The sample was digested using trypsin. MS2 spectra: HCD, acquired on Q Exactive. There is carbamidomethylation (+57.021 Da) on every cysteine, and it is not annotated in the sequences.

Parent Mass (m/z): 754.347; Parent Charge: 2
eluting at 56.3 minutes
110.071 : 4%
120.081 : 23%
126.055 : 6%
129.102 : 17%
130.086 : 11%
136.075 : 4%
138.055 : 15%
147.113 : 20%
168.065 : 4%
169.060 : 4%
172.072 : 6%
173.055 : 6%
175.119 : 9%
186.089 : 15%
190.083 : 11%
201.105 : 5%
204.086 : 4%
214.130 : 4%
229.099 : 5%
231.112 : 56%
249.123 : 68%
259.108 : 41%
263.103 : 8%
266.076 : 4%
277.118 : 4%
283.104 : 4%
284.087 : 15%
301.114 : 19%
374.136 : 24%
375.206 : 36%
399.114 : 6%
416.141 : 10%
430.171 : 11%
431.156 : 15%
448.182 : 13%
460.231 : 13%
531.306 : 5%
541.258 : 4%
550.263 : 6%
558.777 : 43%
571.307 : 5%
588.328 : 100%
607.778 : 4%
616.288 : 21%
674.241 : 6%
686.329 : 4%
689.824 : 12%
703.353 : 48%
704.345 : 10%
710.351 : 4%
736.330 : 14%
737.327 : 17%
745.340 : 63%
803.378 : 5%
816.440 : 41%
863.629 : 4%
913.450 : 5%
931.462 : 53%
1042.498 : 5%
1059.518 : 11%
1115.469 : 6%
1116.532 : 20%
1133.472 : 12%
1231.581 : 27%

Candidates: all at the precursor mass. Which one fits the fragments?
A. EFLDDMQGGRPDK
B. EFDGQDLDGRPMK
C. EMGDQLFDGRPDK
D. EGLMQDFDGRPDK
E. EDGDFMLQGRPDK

Select B (EFDGQDLDGRPMK). Matched ions (b and y): 5 for A, 15 for B, 2 for C, 2 for D and 2 for E.

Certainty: very high, 99%
Peak assignments: y5 = 588.33, a2 = 249.12, precursor-H2O++ = 745.34, y8 = 931.46, y6 = 703.35, y10++ = 558.78, b2-H2O = 259.11, y7 = 816.44, y3 = 375.21, y11 = 1231.58, b3-H2O = 374.14, imm(F) = 120.08, y11++ = 616.29, y1 = 147.11, y10 = 1116.53, int(DGQ) = 301.11, y1-H2O = 129.10, b4-H2O = 431.16, int(GQ) = 186.09, int(FDGQ) = 448.18, y12++ = 689.82, b10 = 1133.47, y9 = 1059.52, y1-NH3 = 130.09, int(DGQD) = 416.14, int(FD) = 263.10, b6-H2O = 674.24, b10-H2O = 1115.47, int(DG) = 173.06, y10-NH3++ = 550.26, y5-NH3 = 571.31, y9-NH3 = 1042.50, y4 = 531.31, y8-H2O = 913.45, int(PM) = 229.10, int(PM-CO) = 201.11, int(GR) = 214.13, y11-NH3++ = 607.78, b2 = 277.12, y6-NH3 = 686.33